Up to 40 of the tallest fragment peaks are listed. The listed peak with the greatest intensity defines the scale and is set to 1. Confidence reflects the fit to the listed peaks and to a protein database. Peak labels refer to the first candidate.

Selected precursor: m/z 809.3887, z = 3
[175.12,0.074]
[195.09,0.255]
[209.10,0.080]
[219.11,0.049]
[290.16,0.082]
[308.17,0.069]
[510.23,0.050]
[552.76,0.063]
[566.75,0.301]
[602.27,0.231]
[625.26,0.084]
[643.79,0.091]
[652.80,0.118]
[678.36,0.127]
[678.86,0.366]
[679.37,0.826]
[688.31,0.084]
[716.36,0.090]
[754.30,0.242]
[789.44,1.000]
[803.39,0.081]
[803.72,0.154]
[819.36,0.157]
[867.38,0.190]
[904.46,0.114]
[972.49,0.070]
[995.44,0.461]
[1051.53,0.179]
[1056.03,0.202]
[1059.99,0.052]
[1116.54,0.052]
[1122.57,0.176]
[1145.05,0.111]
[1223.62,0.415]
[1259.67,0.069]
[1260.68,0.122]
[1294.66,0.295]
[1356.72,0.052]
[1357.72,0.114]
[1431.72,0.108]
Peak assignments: 175.12 y1 +R; 789.44 y6; 904.46 y7 +D; 1051.53 y8 +F; 1122.57 y9 +A; 1223.62 y10 +T; 1294.66 y11 +A; 1431.72 y12 +H; 716.36 y12^2; 1059.99 y18^2; 1116.54 y19^2 +L; 1145.05 y20^2 +G; 195.09 b2 +HG; 308.17 b3 +L; 510.23 b5 +SD; 625.26 b6 +D; 754.30 b7 +E; 867.38 b8 +I; 995.44 b9 +Q; 566.75 b10^2 +H; 602.27 b11^2 +A; 652.80 b12^2 +T; 688.31 b13^2 +A; 819.36 b15^2 +FD; 290.16 b3-H2O; 643.79 b12-H2O^2; 803.39 precursor-H2O^3; 803.72 precursor-NH3^3; 209.10 int HA; 219.11 int AF
Proposed peptide: HGLSDDEIQHATAFDPWFLAR (confidence 99%)
Chemical formula: C110H156N30O33
Error: -0.3 ppm
Bond coverage: 15 of 20
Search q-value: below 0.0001
Taxon: Paracoccus denitrificans

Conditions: Sample from Paracoccus denitrificans SD1. Sample conditions: material: cells. The peptides result from digestion with trypsin. Fragmentation by HCD; spectra measured on Orbitrap Exploris 480.